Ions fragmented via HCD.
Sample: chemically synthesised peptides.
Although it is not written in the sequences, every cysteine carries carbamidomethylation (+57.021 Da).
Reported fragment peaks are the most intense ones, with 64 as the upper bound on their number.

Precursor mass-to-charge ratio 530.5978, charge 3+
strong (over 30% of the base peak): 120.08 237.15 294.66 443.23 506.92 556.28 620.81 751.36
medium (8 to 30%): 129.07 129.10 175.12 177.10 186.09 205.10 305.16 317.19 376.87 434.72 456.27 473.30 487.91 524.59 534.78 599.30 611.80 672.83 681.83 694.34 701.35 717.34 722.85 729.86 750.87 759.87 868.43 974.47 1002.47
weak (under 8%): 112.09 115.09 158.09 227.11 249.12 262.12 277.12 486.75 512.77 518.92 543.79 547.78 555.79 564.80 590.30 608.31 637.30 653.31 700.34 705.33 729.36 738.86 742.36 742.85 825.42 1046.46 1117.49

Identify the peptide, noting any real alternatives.
AGGFESRPAEDRAAR
Confidence: 99%

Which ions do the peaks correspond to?
112.09 = imm(R-NH3); 120.08 = imm(F); 129.07 = b2; 158.09 = a3; 175.12 = y1; 177.10 = int. GF-CO; 186.09 = b3; 205.10 = int. GF; 237.15 = y4++; 249.12 = int. FE-CO; 262.12 = int. GGF; 277.12 = int. FE; 294.66 = y5++; 317.19 = y3; 434.72 = y8-NH3++; 443.23 = y8++; 456.27 = y4-NH3; 473.30 = y4; 487.91 = y13+++; 506.92 = y14+++; 512.77 = y9-NH3++; 524.59 = precursor-H2O+++; 555.79 = y10-H2O++; 556.28 = y10-NH3++; 564.80 = y10++; 620.81 = y11-NH3++; 637.30 = b12++; 694.34 = y12-NH3++; 700.34 = y6-NH3; 705.33 = b7; 722.85 = y13-NH3++; 750.87 = y14-H2O++; 751.36 = y14-NH3++; 759.87 = y14++; 868.43 = y8-NH3; 974.47 = a10; 1002.47 = b10; 1117.49 = b11